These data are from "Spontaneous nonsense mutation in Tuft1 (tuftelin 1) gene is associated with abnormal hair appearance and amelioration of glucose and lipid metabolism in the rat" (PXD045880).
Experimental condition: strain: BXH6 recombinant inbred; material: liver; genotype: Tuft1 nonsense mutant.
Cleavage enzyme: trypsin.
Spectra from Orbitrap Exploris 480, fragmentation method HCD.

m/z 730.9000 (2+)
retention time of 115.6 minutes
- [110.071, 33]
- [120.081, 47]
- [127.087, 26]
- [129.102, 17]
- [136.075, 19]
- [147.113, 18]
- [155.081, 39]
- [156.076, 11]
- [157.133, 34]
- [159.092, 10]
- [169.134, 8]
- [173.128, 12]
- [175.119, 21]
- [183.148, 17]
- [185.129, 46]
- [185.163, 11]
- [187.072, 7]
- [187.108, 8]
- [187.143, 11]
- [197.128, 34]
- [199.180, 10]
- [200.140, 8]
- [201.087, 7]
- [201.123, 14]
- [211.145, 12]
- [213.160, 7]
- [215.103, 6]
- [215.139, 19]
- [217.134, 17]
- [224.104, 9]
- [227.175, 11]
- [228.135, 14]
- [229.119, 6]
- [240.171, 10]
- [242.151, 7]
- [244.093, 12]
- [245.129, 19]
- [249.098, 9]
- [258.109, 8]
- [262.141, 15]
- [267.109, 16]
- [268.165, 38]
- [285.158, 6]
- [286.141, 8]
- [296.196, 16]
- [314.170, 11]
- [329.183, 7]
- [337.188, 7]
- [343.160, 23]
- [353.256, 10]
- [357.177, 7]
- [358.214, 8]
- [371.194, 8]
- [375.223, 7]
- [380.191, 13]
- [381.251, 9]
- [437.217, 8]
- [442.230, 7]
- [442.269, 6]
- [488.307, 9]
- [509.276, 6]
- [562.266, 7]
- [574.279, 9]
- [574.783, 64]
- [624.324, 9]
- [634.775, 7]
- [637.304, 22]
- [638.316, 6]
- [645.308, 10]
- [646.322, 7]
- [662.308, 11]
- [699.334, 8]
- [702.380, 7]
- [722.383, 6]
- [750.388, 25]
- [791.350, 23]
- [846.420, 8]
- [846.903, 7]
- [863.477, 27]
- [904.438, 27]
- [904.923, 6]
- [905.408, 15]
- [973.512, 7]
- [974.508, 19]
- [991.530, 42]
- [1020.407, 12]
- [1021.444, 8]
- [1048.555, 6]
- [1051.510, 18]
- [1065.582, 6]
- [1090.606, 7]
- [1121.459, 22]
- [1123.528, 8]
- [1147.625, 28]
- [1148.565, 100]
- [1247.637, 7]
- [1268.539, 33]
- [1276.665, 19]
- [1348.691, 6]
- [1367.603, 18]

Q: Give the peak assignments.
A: 147.113 is y1 | 262.141 is y2 | 375.223 is y3 | 488.307 is y4 | 637.304 is y5 | 750.388 is y6 | 863.477 is y7 | 991.530 is y8 | 1090.606 is y9 | 1147.625 is y10 | 1276.665 is y11 | 185.129 is b2 | 314.170 is b3 | 371.194 is b4 | 129.102 is y1-H2O | 973.512 is y8-H2O | 974.508 is y8-NH3 | 157.133 is a2 | 722.383 is precursor-NH3²⁺ | 258.109 is internal AEG | 285.158 is internal GVQ | 286.141 is internal EGV | 357.177 is internal AEGV

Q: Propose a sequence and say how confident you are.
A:
* LAEGVQLLC[+45.9877]LIDK (99%)
Another precursor seems to contribute: ITVPFLEQC[+45.9877]PIR (2+, m/z 731.39): 175.119 is y1 | 215.139 is b2 | 662.308 is y5 | 791.350 is y6 | 904.438 is y7 | 1051.510 is y8 | 1148.565 is y9